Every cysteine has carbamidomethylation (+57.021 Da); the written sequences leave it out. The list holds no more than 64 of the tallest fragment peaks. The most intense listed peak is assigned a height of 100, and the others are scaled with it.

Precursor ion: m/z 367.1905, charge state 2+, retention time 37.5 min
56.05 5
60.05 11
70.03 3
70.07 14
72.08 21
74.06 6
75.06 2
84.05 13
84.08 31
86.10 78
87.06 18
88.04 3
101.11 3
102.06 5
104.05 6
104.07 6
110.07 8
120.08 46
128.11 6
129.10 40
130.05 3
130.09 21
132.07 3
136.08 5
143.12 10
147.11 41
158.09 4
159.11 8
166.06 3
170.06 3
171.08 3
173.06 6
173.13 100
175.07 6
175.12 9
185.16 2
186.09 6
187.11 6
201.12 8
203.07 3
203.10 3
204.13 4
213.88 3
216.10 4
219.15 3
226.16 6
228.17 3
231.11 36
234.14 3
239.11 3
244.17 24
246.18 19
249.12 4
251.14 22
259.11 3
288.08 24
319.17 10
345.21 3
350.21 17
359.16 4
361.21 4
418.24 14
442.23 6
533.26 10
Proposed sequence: SLGDDVK
Confidence: fairly high
Modifications: none
Molecular formula: C30H52N8O13
Calculated monoisotopic mass: 732.3654 Da
Mass error: +1.4 ppm
Matched intensity: 52%
Backbone bonds with an ion: 4 of 6
Neutral mass: 732.366 Da
Annotated peaks:
- a1, 60.05
- Imm-V, 72.08
- Imm-K-NH3, 84.08
- Imm-L/I, 86.10
- Imm-D, 88.04
- Imm-K, 101.11
- y1-H2O, 129.10
- y1-NH3, 130.09
- y1, 147.11
- a2, 173.13
- b2, 201.12
- y2-H2O, 228.17
- y2, 246.18
- internal GDD, 288.08
- y3, 361.21
- y5, 533.26

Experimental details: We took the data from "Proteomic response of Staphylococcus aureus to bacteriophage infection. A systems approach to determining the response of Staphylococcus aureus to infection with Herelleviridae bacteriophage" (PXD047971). The sample comes from Staphylococcus aureus. The study asks how a phage-resistant clinical Staphylococcus aureus strain of sequence type 239 responds to infection with a Herelleviridae phage. Exponential cultures were either infected with phage vB_SauM-515A1 at MOI 10 or left uninfected for 30 min, in three biological replicates, and analysed by proteomics alongside transcriptomics. The sample: strain: SA191REV (sequence type 239); material: cells; medium: LB. enzyme=trypsin. What were the spectra measured on? Q Exactive HF.